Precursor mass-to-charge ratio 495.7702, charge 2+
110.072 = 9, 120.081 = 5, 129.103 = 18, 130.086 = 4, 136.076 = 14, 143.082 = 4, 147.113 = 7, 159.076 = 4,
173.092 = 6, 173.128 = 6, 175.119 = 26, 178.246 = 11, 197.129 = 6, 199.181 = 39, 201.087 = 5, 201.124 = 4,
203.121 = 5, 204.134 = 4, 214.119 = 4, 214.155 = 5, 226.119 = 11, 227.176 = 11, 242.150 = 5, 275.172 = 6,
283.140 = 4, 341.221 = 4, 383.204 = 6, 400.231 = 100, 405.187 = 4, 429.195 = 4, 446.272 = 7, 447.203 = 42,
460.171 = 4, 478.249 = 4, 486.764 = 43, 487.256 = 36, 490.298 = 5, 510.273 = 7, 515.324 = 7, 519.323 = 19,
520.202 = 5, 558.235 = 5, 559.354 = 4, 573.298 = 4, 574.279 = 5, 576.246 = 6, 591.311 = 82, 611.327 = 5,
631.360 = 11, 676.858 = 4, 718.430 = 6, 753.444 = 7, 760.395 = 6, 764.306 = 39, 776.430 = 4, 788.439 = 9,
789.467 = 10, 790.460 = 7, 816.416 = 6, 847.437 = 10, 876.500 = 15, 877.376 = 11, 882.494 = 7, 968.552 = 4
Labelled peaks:
- y(1), 175.119
- a(2), 214.155
- internal PGA, 226.119
- b(2), 242.150
- b(3), 341.221
- y(4)-NH3, 383.204
- y(4), 400.231
- p-H2O²⁺, 486.764
- p-NH3²⁺, 487.256
- b(5)-H2O, 573.298
- b(5), 591.311
- b(8), 816.416
Sequence: QLVLDPGAR plus a sodium ion in place of a proton (+21.982 Da), site not determined
Confidence: 0.75
Neutral mass: 989.526 Da

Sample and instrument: Biological source: Moorella thermoacetica ATCC 39073. Proteomics of the Moorella thermoacetica-CdS photosynthetic biohybrid system, aiming to clarify electron transport, CO2 fixation and energy production. Recorded for this sample: strain: ATCC 39073. Digestion was done with trypsin. Instrument used: Orbitrap Fusion Lumos. Fragmentation used: HCD.